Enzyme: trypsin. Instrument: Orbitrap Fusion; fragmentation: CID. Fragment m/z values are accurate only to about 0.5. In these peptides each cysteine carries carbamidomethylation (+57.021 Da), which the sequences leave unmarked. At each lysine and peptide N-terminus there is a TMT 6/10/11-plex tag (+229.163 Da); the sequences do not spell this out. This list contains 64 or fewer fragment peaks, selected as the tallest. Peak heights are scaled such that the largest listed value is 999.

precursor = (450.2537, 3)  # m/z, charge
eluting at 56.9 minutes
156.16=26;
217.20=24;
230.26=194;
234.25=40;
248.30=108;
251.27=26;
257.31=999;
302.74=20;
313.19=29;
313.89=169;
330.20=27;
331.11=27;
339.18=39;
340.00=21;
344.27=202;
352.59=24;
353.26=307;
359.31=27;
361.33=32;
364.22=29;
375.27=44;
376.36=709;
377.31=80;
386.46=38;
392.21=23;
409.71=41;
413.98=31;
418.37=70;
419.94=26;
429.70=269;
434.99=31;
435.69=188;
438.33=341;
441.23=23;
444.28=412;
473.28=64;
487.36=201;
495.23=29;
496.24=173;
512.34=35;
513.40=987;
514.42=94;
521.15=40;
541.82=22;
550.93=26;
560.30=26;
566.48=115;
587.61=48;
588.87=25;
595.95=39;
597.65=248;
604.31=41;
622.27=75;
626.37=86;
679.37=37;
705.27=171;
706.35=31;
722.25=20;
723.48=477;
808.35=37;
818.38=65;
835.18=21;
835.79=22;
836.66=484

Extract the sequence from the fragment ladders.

For the precursor at m/z 450.2537 in charge state 3+, the neutral mass is 1347.739 Da.

From the C-terminus, the y series, with water plus one proton (19.018) as its origin:
y1 376.36: +357.34 = K(+229.16)
y2 513.40: +137.04 = H
y3 626.37: +112.97 = L/I
Last y -> MH+ (whole peptide): 722.38 = an unresolved gap

b-ion series, N-terminus onward, starting at 1.007 (a proton):
b1 361.33: +360.32 = M with the terminal +229.16
b3 622.27: +260.94 = a gap that may be C(+57.02) + T, or F + N, or M(+15.99) + N (this step gives no order)
b4 723.48: +101.21 = T
b5 836.66: +113.18 = L/I
From the end of the b ladder to the whole peptide (MH+, less water): 494.08 = a gap that may be H + K(+229.16) (this step gives no order)

What the steps support is M<260.94>TLHK; they leave the rest open. Mass does not tell L from I, so L stands for either.

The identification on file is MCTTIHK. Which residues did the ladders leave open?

Gap 260.94 -> C[Carbamidomethyl]T (261.078)
The peptide's calculated mass is 1347.741 Da.

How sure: 0.98
Annotation: {"257.31": "y(2)++", "513.40": "y(2)", "376.36": "y(1)", "836.66": "b(5)", "723.48": "b(4)", "444.28": "parent-H2O+++", "353.26": "b(4)-H2O++", "487.36": "b(6)++", "496.24": "y(2)-NH3", "313.89": "y(3)++", "514.42": "y(2) iso1", "626.37": "y(3)", "377.31": "y(1) iso1", "622.27": "b(3)", "604.31": "b(3)-H2O", "361.33": "b(1)"}